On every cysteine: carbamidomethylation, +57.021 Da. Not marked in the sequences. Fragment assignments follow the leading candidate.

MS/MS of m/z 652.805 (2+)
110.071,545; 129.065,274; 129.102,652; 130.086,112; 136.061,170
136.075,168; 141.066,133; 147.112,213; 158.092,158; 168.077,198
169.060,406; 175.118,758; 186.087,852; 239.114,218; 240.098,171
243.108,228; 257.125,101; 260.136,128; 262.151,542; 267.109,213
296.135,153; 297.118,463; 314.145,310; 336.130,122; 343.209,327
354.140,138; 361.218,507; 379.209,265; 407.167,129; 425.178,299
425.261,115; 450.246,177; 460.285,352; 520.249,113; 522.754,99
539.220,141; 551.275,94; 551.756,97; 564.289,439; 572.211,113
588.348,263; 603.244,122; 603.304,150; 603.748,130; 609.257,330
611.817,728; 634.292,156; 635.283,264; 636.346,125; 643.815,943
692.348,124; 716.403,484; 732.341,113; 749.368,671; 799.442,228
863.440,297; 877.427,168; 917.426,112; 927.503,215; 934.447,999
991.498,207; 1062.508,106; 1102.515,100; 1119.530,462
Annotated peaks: 175.12 y_1 | 379.21 y_3 | 564.29 y_5 | 692.35 y_6 | 749.37 y_7 | 877.43 y_8 | 934.45 y_9 | 1062.51 y_10 | 1119.53 y_11 | 186.09 b_2 | 243.11 b_3 | 732.34 y_7-17 | 917.43 y_9-17 | 551.76 y_11-17^2 | 168.08 b_2-18 | 169.06 b_2-17 | 354.14 b_4-17 | 539.22 b_6-17 | 158.09 a_2 | 314.15 int. QGQ
Top hit: GQGQGQGQGQGFR
Conf.: very high, 99%
PTMs: none; Elemental formula: C52H81N21O19; Calculated monoisotopic mass: 1303.6018 Da; Explained intensity: 37%; Bond coverage: 9 of 12; Neutral mass: 1303.595 Da

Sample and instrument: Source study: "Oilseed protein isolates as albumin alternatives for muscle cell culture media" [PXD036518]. Sample details: organism: Brassica napus; material: rapeseed protein isolate; extract: alkaline extraction, acid precipitation, soluble at pH 7.2, ultrafiltration 3 kDa. Protease for the digest: trypsin. Spectra were recorded on Orbitrap Exploris 480 using HCD fragmentation.